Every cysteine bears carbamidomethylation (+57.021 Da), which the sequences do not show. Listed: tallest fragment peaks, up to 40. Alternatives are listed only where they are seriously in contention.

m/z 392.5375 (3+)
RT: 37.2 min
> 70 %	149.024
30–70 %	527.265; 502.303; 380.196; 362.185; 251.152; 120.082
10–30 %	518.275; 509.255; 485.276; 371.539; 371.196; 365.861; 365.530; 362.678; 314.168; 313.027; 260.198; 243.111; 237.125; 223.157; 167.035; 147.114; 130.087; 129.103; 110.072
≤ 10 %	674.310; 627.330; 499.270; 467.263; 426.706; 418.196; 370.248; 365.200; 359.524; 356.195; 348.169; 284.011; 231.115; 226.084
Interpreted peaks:
* 147.114 = y1 +K
* 260.198 = y2 +L
* 502.303 = y4 +NQ
* 251.152 = b2 +HL
* 380.196 = b3 +E
* 527.265 = b4 +F
* 129.103 = y1-H2O
* 130.087 = y1-NH3
* 370.248 = y3-H2O
* 485.276 = y4-NH3
* 362.185 = b3-H2O
* 509.255 = b4-H2O
* 223.157 = a2
* 499.270 = a4
* 243.111 = internal-NQ
* 356.195 = internal-NQL
* 110.072 = H immonium
* 120.082 = F immonium
Shortlist:
1. HLEFM(ox)NQLK: confident
Calculated monoisotopic mass: 1174.5805 Da; Mass error: +8.7 ppm; Precursor neutral mass: 1174.591 Da; Residues the ladder does not order: H1-L2, N6-Q7

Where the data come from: Source organism: Homo sapiens. The sample was digested using trypsin. Acquired with HCD fragmentation.